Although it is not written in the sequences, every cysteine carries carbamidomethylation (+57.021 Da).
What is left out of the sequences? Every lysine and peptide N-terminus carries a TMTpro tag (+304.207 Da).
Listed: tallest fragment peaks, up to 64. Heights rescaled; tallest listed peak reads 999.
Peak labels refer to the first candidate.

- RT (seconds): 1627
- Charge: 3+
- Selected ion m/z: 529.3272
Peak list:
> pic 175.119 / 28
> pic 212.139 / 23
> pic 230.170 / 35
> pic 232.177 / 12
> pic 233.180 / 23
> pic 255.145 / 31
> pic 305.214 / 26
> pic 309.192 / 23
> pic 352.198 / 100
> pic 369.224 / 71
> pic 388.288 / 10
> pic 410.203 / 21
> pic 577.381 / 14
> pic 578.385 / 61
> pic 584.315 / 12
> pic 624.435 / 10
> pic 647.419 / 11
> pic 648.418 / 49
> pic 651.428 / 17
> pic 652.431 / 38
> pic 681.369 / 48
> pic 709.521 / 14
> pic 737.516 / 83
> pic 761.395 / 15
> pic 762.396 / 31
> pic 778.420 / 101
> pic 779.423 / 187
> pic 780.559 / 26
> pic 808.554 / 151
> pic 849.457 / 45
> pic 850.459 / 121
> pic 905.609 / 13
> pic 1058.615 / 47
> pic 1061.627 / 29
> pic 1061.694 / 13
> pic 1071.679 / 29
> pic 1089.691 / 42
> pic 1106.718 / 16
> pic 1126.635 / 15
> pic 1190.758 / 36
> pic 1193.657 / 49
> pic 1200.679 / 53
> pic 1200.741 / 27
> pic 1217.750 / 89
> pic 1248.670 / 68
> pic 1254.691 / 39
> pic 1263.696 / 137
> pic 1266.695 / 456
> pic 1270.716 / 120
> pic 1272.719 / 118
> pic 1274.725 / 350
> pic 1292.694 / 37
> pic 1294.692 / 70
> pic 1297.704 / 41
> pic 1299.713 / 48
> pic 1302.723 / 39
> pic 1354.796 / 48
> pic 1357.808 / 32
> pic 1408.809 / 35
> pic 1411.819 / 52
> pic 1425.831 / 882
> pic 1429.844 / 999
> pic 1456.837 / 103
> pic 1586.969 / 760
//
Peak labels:
808.55,b2
778.42,y7
352.20,y3-17
1217.75,b6
737.52,b1
369.22,y3
681.37,y6
849.46,y8
1089.69,b5
255.15,y2-17
1071.68,b5-18
175.12,y1
780.56,a2
305.21,intact tag
761.40,y7-17
709.52,a1
905.61,b3
1061.69,a5
584.32,y5
Top hit: KAPPSQPPR
ID confidence: very likely, 90%
Formula: C59[13C]14H122N16[15N]4O18 | Backbone bonds with an ion: 7 of 8 | Neutral mass: 1584.960 Da | Residues the ladder does not order: none

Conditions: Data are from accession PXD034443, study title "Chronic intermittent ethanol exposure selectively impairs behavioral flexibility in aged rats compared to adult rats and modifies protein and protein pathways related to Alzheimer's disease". The biological material was derived from Rattus norvegicus. The sample: material: hippocampus; time: aged (70 weeks old at start); tmt mix: ethanol gavage and water gavage rats; fraction: 13. Proteolytic enzyme: trypsin. The mass spectrometer was Q Exactive HF.